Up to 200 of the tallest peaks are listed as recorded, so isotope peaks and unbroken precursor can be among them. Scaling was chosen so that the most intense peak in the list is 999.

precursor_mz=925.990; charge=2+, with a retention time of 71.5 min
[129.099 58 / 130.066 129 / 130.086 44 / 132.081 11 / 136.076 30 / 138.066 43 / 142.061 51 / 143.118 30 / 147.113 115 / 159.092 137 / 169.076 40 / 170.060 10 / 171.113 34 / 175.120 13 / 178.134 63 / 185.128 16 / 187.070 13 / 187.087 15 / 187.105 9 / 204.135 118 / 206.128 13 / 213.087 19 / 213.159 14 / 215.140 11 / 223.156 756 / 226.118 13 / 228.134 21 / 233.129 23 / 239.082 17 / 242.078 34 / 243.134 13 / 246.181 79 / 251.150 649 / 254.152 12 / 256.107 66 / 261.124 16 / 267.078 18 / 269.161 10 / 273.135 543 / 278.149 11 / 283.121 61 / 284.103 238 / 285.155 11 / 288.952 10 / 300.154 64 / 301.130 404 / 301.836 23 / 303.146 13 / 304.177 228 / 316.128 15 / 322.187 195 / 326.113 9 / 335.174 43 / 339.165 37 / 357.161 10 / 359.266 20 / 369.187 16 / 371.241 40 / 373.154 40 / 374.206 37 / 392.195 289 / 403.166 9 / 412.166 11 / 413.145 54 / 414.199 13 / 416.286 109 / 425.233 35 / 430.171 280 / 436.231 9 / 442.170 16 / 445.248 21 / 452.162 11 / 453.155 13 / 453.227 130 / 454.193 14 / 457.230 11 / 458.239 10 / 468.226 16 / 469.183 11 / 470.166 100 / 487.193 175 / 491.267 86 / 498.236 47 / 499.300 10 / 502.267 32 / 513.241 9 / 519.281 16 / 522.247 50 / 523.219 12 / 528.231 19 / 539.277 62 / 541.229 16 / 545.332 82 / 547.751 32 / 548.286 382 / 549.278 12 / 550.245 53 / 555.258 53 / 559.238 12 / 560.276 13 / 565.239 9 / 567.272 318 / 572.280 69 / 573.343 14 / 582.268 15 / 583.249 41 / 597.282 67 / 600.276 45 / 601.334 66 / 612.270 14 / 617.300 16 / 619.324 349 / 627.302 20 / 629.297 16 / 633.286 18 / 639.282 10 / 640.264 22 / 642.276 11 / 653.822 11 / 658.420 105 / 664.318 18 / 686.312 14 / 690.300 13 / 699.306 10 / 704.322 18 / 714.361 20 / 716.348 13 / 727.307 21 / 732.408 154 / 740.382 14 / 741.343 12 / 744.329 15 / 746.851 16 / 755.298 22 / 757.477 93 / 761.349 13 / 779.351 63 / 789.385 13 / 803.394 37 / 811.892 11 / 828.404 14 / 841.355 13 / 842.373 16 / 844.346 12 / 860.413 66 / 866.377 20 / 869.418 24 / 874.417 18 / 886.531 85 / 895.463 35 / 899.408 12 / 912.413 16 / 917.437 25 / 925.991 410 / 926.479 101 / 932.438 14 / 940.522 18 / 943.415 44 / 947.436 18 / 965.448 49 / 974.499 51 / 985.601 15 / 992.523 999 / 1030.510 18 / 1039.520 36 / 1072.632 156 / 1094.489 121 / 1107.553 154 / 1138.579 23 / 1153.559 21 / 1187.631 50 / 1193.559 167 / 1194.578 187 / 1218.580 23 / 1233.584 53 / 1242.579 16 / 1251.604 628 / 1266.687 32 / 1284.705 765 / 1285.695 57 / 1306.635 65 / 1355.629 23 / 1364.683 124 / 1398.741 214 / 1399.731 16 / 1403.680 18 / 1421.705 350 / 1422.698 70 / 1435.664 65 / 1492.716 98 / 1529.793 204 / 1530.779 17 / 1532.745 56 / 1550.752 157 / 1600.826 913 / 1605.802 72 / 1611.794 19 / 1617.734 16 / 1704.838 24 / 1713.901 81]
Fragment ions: [(130.086, "y1-NH3"), (143.118, "int(GL-CO)"), (147.113, "y1"), (171.113, "int(GL)"), (185.128, "int(IA)"), (187.070, "int(EG)"), (213.087, "int(PD)"), (213.159, "int(VL)"), (215.140, "int(LE-CO)"), (223.156, "a2"), (243.134, "int(LE)"), (246.181, "y2"), (251.150, "b2"), (300.154, "int(LEG)"), (304.177, "b3-H2O"), (322.187, "b3"), (359.266, "y3"), (416.286, "y4"), (425.233, "a4"), (453.227, "b4"), (528.231, "int(PDSVE)"), (539.277, "a5"), (545.332, "y5"), (547.751, "b10++"), (550.245, "b5-NH3"), (567.272, "b5"), (597.282, "b11++"), (627.302, "int(PDSVEV)"), (653.822, "b12++"), (658.420, "y6"), (664.318, "b6"), (746.851, "b14++"), (757.477, "y7"), (761.349, "b7-H2O"), (779.351, "b7"), (803.394, "b15++"), (866.377, "b8"), (886.531, "y8"), (925.991, "precursor++"), (947.436, "b9-H2O"), (965.448, "b9"), (985.601, "y9"), (1072.632, "y10"), (1094.489, "b10"), (1187.631, "y11"), (1193.559, "b11"), (1266.687, "y12-H2O"), (1284.705, "y12"), (1306.635, "b12"), (1398.741, "y13"), (1435.664, "b13"), (1492.716, "b14"), (1529.793, "y14"), (1600.826, "y15"), (1605.802, "b15"), (1704.838, "b16"), (1713.901, "y16")]
Shortlist:
  HIAMNPDSVEVLEGLVK	firm
Modifications: none
Formula: C81H135N21O26S
Calculated mass: 1849.9608 Da
Explained intensity: 45%
Bonds covered: 16 of 16
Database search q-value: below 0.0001
Protein's organism: Sordaria macrospora
Likely co-fragmented peptide: NWEGLGSDPYLAGVGMGK, 2+, precursor 925.94. Ions: y2 204.135, b2 301.130, y3 335.174, y4 392.195, b3 430.171, b4 487.193, y5 491.267, y6 548.286, b5 600.276, y7 619.324, y8 732.408, b7 744.329, y9 895.463, y10 992.523, y11 1107.553, y12 1194.578, y13 1251.604, y14 1364.683, y15 1421.705, y16 1550.752

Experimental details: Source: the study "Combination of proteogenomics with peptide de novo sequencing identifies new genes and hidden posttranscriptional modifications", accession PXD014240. The sample was sourced from Sordaria macrospora. Experimental condition: strain: R19027 (wild type); genotype: wild type; genome: PRJNA391581; material: mycelium; time: 7 days; medium: BMM liquid medium; method: trypsin digestion, pH 8. The digesting enzyme was trypsin.